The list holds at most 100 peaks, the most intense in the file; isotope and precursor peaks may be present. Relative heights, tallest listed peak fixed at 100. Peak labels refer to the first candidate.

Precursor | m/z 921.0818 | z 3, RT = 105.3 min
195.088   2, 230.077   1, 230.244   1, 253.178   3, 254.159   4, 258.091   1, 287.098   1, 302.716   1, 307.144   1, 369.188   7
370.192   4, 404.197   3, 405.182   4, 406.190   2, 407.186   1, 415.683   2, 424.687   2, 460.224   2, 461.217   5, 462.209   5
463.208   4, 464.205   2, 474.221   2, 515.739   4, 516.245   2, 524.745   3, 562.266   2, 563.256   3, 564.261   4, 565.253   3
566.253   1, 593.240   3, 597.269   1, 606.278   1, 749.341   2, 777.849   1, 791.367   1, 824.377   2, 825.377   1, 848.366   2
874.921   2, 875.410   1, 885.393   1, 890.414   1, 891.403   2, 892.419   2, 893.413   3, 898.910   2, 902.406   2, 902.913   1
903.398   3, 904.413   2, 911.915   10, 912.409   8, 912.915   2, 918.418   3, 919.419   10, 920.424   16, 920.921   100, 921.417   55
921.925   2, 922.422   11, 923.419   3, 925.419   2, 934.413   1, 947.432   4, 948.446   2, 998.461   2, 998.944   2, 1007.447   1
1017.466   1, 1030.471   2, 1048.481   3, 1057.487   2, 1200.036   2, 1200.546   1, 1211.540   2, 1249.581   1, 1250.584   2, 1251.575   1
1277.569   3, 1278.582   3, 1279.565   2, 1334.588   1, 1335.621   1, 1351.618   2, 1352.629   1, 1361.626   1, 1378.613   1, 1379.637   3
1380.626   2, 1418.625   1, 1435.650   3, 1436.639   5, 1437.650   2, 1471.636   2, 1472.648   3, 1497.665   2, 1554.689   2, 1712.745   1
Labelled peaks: 195.088 b2 +GH, 593.240 b6, 848.366 b9 +PSA, 424.687 b9++, 947.432 b10 +V, 474.221 b10++, 1048.481 b11 +T, 524.745 b11++, 1211.540 b12 +Y, 606.278 b12++, 1497.665 b15 +TGQ, 749.341 b15++, 1554.689 b16 +G, 777.849 b16++, 1007.447 b20++, 1200.036 b24++, 415.683 b9-H2O++, 1030.471 b11-H2O, 515.739 b11-H2O++, 597.269 b12-H2O++, 1351.618 b14-H2O, 925.419 b19-NH3++, 998.461 b20-H2O++, 998.944 b20-NH3++, 287.098 internal NDG, 516.245 b11-H2O++ 13C, 1200.546 b24++ 13C, 1352.629 b14-H2O 13C
Interpretation: GHSSHSPSAVTYTGQGPNTFVNDGWAS
Assignment confidence: 0.99
Modified residues: none; Mass error: +2.6 ppm; Bond coverage: 10 of 26; Taxon: Caenorhabditis elegans; Precursor neutral mass: 2760.224 Da; Order taken from the database: G1-H2, S3-S6, P7-A9, T13-Q15, P17-F20, V21-G24, W25-S27

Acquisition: Species in the dataset: Caenorhabditis elegans and Homo sapiens. Enzymatic digestion was performed using trypsin. The fragmentation method was HCD, and the measurements were made on Q Exactive HF.